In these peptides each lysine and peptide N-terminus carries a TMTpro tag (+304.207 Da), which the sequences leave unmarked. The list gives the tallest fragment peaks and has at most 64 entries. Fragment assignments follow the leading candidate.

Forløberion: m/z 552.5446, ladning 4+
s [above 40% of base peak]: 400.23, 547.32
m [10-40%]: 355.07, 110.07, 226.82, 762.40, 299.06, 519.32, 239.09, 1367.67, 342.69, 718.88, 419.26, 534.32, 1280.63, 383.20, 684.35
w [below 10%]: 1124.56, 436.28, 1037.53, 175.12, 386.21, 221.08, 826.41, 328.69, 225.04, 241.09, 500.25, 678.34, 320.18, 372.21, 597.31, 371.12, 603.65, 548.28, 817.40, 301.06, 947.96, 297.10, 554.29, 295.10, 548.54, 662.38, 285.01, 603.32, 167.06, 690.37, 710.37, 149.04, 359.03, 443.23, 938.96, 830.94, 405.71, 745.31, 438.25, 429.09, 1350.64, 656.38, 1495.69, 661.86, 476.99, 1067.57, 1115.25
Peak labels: [(175.12, "y1"), (400.23, "y3"), (661.86, "y8^2+"), (690.37, "y9^2+"), (718.88, "y10^2+"), (762.40, "y11^2+"), (554.29, "y12^3+"), (419.26, "b2"), (547.32, "b3"), (342.69, "b4^2+"), (386.21, "b5^2+"), (443.23, "b7^2+"), (500.25, "b8^2+"), (603.32, "b12^3+"), (383.20, "y3-17"), (710.37, "y10-17^2+"), (405.71, "b6-18^2+"), (519.32, "a3"), (548.28, "parent-17^4+"), (662.38, "int. KND"), (110.07, "immonium H"), (603.65, "b12^3+ isotope")]
Likeliest peptide: GGQHSGGNFKNDPQR [99%]
Formula: C81[13C]14H149N27[15N]4O29
Calculated monoisotopic mass: 2206.1489 Da
Error: +0.2 ppm
Cleavages seen: 9 of 14
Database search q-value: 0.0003
Residues whose order the peaks leave open: G1-G2, F9-D12, P13-Q14

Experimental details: Digestion enzyme: trypsin. MS used: Orbitrap Fusion Lumos.